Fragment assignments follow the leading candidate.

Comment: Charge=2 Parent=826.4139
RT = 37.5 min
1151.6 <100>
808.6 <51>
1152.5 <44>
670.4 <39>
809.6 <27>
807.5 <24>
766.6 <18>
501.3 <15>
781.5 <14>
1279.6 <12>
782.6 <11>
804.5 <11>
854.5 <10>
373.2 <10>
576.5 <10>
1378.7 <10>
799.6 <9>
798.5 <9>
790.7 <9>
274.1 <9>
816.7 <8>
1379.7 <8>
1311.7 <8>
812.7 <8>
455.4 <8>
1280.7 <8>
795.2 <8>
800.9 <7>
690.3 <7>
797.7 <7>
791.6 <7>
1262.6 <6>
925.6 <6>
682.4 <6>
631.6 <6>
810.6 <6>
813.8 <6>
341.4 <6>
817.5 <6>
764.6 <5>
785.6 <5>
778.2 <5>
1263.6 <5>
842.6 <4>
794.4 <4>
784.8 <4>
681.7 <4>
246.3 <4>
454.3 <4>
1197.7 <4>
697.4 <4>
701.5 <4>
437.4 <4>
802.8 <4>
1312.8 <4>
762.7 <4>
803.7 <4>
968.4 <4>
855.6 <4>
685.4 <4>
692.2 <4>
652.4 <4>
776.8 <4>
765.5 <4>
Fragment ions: 341.4 [y3] | 455.4 [y4] | 682.4 [y6] | 854.5 [y8] | 925.6 [y9] | 1151.6 [y11] | 576.5 [y11²⁺] | 1279.6 [y12] | 1378.7 [y13] | 274.1 [b2] | 373.2 [b3] | 501.3 [b4] | 798.5 [b7] | 1197.7 [b11] | 1311.7 [b12] | 437.4 [y4-H2O] | 1262.6 [y12-NH3] | 246.3 [a2] | 855.6 [y8+i] | 1152.5 [y11+i] | 1263.6 [y12-NH3+i] | 1280.7 [y12+i] | 1312.8 [b12+i] | 1379.7 [y13+i]
Possible peptides:
1. C[Propionamide]VVQPEAGDLNNPPK - 75%
2. anything else - 25%

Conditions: The sample was sourced from Mus musculus. Proteolysis: trypsin. Instrument and fragmentation method: LTQ Orbitrap, CID. Expect fragment mass errors of up to 0.5 m/z.